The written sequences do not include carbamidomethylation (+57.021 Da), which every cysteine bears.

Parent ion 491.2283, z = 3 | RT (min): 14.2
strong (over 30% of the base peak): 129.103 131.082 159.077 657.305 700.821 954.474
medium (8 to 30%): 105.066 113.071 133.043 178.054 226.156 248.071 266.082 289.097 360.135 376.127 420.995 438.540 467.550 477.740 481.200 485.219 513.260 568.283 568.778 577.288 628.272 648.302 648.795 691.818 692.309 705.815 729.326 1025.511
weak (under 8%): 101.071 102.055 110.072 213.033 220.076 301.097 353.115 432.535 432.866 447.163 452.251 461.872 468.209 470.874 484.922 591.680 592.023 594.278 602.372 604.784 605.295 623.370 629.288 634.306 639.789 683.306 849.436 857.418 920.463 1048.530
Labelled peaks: 266.082 y2 | 353.115 y3 | 628.272 y5 | 729.326 y6 | 857.418 y7 | 954.474 y8 | 477.740 y8 2+ | 1025.511 y9 | 513.260 y9 2+ | 577.288 y10 2+ | 657.305 y11 2+ | 438.540 y11 3+ | 700.821 y12 2+ | 467.550 y12 3+ | 159.077 b2 | 447.163 b4 | 248.071 y2-H2O | 568.283 y10-H2O 2+ | 568.778 y10-NH3 2+ | 648.302 y11-H2O 2+ | 648.795 y11-NH3 2+ | 691.818 y12-H2O 2+ | 692.309 y12-NH3 2+ | 301.097 b3-H2O | 131.082 a2 | 226.156 int(PK) | 289.097 int(CQ) | 360.135 int(CQA) | 376.127 int(SCQ) | 602.372 int(PKTFK) | 101.071 imm Q | 133.043 imm C(cam)
Proposed sequence: ASCQAPKTFKSCS
Confidence: 0.99
Modifications: only the fixed ones
Elemental formula: C60H98N18O21S2
Precursor mass error: +2.4 ppm
Share of listed intensity explained: 75%
Cleavages seen: 10 of 12
Source protein: Mucin-6 (MUC6, Q6W4X9)
Location: 762-774
Protein's organism: Homo sapiens

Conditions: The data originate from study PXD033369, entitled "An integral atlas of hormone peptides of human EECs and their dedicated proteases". Species of origin: Homo sapiens. Conditions of this sample: genotype: wild type. Sample preparation did not include digestion with a protease. Tandem mass spectra were obtained on Orbitrap Exploris 480.